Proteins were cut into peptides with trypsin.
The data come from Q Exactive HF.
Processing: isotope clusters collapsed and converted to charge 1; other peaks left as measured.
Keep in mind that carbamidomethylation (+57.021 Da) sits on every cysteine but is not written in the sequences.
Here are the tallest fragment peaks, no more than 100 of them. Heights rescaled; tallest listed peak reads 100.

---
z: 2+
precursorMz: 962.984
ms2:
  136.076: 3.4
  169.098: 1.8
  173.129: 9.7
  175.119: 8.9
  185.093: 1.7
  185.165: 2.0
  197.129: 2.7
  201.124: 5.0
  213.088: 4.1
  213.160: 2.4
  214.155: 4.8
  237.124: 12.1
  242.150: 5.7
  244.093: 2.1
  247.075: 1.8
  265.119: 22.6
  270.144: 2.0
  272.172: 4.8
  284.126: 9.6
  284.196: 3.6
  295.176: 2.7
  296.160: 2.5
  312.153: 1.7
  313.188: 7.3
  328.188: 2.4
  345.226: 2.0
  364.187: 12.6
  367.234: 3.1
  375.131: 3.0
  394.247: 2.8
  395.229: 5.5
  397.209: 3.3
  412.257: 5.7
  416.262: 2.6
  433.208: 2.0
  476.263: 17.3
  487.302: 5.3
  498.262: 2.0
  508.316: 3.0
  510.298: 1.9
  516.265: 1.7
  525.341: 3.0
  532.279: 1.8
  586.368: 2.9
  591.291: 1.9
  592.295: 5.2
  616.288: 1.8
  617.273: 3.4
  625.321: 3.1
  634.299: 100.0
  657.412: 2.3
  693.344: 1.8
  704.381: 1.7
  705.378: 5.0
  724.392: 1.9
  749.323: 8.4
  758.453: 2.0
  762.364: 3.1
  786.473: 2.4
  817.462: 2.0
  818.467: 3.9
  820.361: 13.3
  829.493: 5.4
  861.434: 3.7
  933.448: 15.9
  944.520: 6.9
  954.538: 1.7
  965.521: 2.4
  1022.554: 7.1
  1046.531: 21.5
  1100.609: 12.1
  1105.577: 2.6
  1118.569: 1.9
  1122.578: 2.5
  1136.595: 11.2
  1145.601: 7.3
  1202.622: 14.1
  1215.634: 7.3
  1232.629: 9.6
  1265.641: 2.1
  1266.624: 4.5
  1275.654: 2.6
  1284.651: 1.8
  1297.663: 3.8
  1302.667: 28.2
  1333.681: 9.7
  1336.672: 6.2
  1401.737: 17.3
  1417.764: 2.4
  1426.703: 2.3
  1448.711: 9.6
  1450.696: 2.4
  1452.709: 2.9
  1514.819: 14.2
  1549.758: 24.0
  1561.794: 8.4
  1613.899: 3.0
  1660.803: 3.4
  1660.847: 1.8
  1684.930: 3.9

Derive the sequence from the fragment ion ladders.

The precursor at m/z 962.984, charge 2+, has a neutral mass of 1923.953 Da.

For the y series, read from the C-terminus and start from water plus a proton (19.018):
y1 175.119: +156.101 = R
y? 634.299: +459.180 = a stretch that the mass alone does not identify
y? 749.323: +115.024 = D
y? 820.361: +71.038 = A
y? 933.448: +113.087 = L/I
y? 1046.531: +113.083 = L/I
y? 1145.601: +99.070 = V
y? 1232.629: +87.028 = S
y? 1333.681: +101.052 = T
y? 1448.711: +115.030 = D
y? 1561.794: +113.083 = L/I
y? 1660.847: +99.053 = V
From the last y ion up to MH+: 264.11 = maybe T + Y; order not shown

b ions, from the N-terminus, starting at a proton (1.007):
b2 265.119: +264.112 = maybe T + Y; order not shown
b3 364.187: +99.068 = V
b5 592.295: +228.108 = maybe D + L/I, or E + V, or M + P; order not shown
b6 693.344: +101.049 = T

Result: [264.112 Da]VLDTSVLLAD[459.180 Da]R, incomplete where a mass is shown. Leu and Ile weigh the same, so both are written L.

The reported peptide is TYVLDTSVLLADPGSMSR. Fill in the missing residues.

The gap of 264.112 is TY, calculated 264.111.
The gap of 459.180 is PGSMS, calculated 459.179.
Total: 1923.961 Da calculated, 1923.953 Da from the precursor.

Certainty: 99%
Peak annotations: imm(Y) at 136.08 | y1 at 175.12 | internal DP-CO at 185.09 | internal VL-CO at 185.17 | internal DP at 213.09 | internal VL at 213.16 | a2 at 237.12 | b2 at 265.12 | internal ADP at 284.13 | internal VLD at 328.19 | b3 at 364.19 | internal LADP at 397.21 | b5 at 592.30 | y6-H2O at 616.29 | y6-NH3 at 617.27 | y6 at 634.30 | b6 at 693.34 | y7 at 749.32 | b7-H2O at 762.36 | y8 at 820.36 | b8-H2O at 861.43 | y9 at 933.45 | y10 at 1046.53 | y11 at 1145.60 | y12 at 1232.63 | y13 at 1333.68 | y14 at 1448.71 | y15 at 1561.79 | y16 at 1660.85